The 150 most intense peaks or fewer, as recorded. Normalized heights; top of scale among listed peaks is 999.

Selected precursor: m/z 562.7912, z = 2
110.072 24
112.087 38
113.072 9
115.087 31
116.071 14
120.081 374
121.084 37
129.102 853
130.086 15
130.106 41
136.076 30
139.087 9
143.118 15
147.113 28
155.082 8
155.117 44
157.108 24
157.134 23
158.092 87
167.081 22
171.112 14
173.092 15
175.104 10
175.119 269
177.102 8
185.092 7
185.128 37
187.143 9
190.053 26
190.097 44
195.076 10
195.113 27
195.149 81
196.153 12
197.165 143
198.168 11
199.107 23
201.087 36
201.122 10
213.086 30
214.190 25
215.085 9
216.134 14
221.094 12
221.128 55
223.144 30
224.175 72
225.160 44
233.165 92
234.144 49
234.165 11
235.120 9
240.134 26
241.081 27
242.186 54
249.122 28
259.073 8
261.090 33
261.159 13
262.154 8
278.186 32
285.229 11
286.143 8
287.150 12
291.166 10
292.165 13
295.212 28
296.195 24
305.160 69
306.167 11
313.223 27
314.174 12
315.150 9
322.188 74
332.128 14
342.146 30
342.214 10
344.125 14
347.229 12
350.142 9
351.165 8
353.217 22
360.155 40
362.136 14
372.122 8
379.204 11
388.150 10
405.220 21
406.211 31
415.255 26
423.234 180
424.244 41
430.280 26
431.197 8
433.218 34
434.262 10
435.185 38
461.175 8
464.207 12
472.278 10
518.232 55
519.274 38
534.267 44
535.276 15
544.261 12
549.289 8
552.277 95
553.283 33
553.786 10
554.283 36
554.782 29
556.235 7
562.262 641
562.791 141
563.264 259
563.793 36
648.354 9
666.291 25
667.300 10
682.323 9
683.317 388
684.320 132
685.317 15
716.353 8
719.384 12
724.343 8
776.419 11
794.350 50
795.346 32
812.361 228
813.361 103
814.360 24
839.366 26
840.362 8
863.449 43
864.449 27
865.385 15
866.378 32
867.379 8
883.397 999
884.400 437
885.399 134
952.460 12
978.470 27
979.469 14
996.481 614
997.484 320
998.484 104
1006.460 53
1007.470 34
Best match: KLAEMETFR - 99%
Molecular formula: C49H81N13O15S
Precursor mass error: -1.5 ppm
Bonds covered: 8 of 8
Organism: Homo sapiens
Precursor neutral mass: 1123.568 Da
Order not fixed by the main ion series: none
Fragment assignments:
* 112.087 = R-NH3 immonium
* 120.081 = F immonium
* 121.084 = F immonium 13C
* 157.108 = y1-H2O
* 157.134 = internal LA-CO
* 158.092 = y1-NH3
* 173.092 = internal AE-CO
* 175.119 = y1
* 185.128 = internal LA
* 201.087 = internal AE
* 214.190 = a2
* 221.128 = internal TF-CO
* 224.175 = b2-H2O
* 225.160 = b2-NH3
* 242.186 = b2
* 249.122 = internal TF
* 261.090 = internal EM
* 285.229 = a3
* 295.212 = b3-H2O
* 296.195 = b3-NH3
* 305.160 = y2-NH3
* 306.167 = y2-NH3 13C
* 313.223 = b3
* 322.188 = y2
* 332.128 = internal AEM
* 344.125 = internal MET-H2O
* 362.136 = internal MET
* 405.220 = y3-H2O
* 406.211 = y3-NH3
* 423.234 = y3
* 534.267 = y4-H2O
* 535.276 = y4-H2O 13C
* 552.277 = y4
* 553.283 = y4 13C
* 554.283 = parent-NH3^2+
* 554.782 = parent-NH3^2+ 13C
* 562.791 = parent^2+
* 666.291 = y5-NH3
* 683.317 = y5
* 684.320 = y5 13C
* 794.350 = y6-H2O
* 812.361 = y6
* 813.361 = y6 13C
* 814.360 = y6 13C2
* 865.385 = y7-H2O
* 866.378 = y7-NH3
* 867.379 = y7-NH3 13C
* 883.397 = y7
* 884.400 = y7 13C
* 885.399 = y7 13C2
* 978.470 = y8-H2O
* 979.469 = y8-H2O 13C
* 996.481 = y8
* 997.484 = y8 13C
* 998.484 = y8 13C2
Further peaks fit a co-eluting peptide: LFSGAVDSTVK [z=2] - y1 147.113, b2 261.159, y3 347.229, y4 434.262, y5 549.289, y6 648.354, y8 776.419, y9 863.449

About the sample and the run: In terms of species, the sample is from Homo sapiens. The data were collected using HCD fragmentation.